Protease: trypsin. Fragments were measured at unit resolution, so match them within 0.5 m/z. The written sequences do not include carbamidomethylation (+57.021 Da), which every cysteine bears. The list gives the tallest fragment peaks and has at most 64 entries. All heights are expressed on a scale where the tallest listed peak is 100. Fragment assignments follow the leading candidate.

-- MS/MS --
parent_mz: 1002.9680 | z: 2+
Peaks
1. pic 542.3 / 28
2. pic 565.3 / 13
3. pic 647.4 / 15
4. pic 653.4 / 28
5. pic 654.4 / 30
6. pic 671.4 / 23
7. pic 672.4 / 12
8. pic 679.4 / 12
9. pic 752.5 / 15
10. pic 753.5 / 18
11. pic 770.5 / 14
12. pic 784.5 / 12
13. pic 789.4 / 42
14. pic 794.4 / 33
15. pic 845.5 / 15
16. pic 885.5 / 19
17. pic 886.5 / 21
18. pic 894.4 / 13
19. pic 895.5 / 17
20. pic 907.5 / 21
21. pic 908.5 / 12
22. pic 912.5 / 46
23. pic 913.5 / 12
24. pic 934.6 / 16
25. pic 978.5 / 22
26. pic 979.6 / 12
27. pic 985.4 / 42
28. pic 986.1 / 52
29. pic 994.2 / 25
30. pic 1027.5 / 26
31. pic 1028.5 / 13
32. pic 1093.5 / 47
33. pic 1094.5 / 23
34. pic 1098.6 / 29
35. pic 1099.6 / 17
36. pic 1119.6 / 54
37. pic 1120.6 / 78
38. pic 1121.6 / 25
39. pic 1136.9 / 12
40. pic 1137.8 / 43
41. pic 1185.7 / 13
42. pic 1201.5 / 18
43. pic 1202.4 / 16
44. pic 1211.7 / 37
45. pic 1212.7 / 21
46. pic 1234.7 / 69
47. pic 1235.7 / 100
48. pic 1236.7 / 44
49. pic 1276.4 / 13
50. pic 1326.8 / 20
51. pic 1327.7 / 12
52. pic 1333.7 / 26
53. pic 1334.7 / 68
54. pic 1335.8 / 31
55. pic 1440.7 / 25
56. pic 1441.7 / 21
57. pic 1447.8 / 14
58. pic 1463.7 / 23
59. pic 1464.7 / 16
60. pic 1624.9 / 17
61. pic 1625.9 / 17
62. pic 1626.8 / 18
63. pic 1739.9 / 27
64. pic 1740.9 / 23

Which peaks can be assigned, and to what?
ion	m/z
y4	542.3
y5 +E	671.4
y6 +L	784.5
y7 +Q	912.5
y8 +D	1027.5
y9 +A	1098.6
y10 +L	1211.7
y11 +D	1326.8
y12 +N	1440.7
y14 +AL	1624.9
y15 +D	1739.9
y16^2+ +Q	934.6
b5	565.3
b6 +N	679.4
b7 +D	794.4
b8 +L	907.5
b9 +A	978.5
b10 +D	1093.5
b12 +QL	1334.7
b13 +E	1463.7
y5-H2O	653.4
y7-NH3	895.5
p-H2O^2+	994.2
y5 iso1	672.4
b8 iso1	908.5
y7 iso1	913.5
b9 iso1	979.6
y8 iso1	1028.5
b10 iso1	1094.5
y9 iso1	1099.6
y10 iso1	1212.7
y11 iso1	1327.7
b12 iso1	1335.8
y12 iso1	1441.7
b13 iso1	1464.7
y14 iso1	1625.9
y15 iso1	1740.9

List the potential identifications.
HQDALNDLADQLEYMTK (almost certain)

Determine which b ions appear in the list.
b5, b6, b7, b8, b9, b10, b12 and b13.